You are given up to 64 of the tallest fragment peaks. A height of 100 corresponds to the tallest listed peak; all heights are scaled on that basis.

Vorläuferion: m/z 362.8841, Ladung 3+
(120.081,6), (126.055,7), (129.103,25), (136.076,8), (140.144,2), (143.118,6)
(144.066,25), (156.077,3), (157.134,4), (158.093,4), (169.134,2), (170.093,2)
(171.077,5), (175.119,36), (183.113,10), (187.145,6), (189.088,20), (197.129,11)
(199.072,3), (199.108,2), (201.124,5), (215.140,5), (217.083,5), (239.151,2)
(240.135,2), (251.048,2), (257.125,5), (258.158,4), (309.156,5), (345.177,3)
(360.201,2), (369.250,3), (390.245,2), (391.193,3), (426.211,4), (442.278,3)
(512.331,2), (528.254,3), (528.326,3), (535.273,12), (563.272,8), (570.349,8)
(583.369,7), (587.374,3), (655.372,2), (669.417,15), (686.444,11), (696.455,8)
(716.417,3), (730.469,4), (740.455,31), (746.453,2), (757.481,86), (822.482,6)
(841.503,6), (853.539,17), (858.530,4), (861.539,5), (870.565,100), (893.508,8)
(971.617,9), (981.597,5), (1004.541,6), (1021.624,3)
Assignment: DTLAVRQKR
Assignment confidence: 0.99
Mods: none
Chemical formula: C45H83N17O14
Error: -0.1 ppm
Explained intensity: 60%
Bonds covered: 6 of 8
Observed mass: 1085.630 Da
Order taken from the database: R6-K8
Explained peaks:
870.565,y7
757.481,y6
175.119,y1
740.455,y6-NH3
189.088,a2
853.539,y7-NH3
669.417,y5-NH3
686.444,y5
197.129,internal TL-H2O
971.617,y8
570.349,y4-NH3
187.145,internal TL-CO
217.083,b2
215.140,internal TL
158.093,y1-NH3
587.374,y4
199.072,b2-H2O
512.331,internal VRQK

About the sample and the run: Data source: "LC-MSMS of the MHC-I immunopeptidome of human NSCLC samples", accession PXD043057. The sample is from Homo sapiens. Conditions of this sample: material: lung tumor tissue; clinical group: non-small cell lung carcinoma; extract: MHC class I immunoprecipitation (W6/32), eluted peptides. Which protease was used? None; the peptides were measured undigested. Measured on orbitrap.